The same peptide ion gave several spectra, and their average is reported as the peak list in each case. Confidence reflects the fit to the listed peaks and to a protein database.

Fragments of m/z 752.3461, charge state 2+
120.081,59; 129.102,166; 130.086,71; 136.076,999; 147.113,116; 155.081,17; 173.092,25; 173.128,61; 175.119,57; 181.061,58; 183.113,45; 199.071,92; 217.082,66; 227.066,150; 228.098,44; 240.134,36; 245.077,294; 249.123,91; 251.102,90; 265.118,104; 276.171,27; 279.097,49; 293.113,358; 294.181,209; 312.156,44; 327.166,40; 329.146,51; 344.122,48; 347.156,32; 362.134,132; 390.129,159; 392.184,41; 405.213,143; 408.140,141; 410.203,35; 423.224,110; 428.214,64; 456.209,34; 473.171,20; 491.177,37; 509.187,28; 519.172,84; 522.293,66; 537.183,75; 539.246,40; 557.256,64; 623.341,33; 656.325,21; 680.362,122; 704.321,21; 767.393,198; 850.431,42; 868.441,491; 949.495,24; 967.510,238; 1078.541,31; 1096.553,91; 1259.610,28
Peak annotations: 120.081 -> Imm-F, 129.102 -> y1-H2O, 130.086 -> y1-NH3, 136.076 -> Imm-Y, 147.113 -> y1, 217.082 -> a2, 227.066 -> b2-H2O, 245.077 -> b2, 251.102 -> int(DY-CO), 265.118 -> int(YE-CO), 276.171 -> y2-H2O, 279.097 -> int(DY), 293.113 -> int(YE), 294.181 -> y2, 347.156 -> int(TSGT), 390.129 -> b3-H2O, 392.184 -> int(YEV), 405.213 -> y3-H2O, 408.140 -> b3, 423.224 -> y3, 509.187 -> a4, 519.172 -> b4-H2O, 522.293 -> y4, 537.183 -> b4, 623.341 -> y5, 680.362 -> y6, 767.393 -> y7, 850.431 -> y8-H2O, 868.441 -> y8, 949.495 -> y9-H2O, 967.510 -> y9, 1078.541 -> y10-H2O, 1096.553 -> y10, 1259.610 -> y11
Best candidate: EDYEVTSGTVEFK [very strong]
Elemental formula: C66H98N14O26; Theoretical neutral mass: 1502.6777 Da; Explained intensity: 81%; Cleavages seen: 11 of 12; Order taken from the database: E1-D2

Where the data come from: The sample is from Escherichia coli. Fragmentation was carried out by HCD.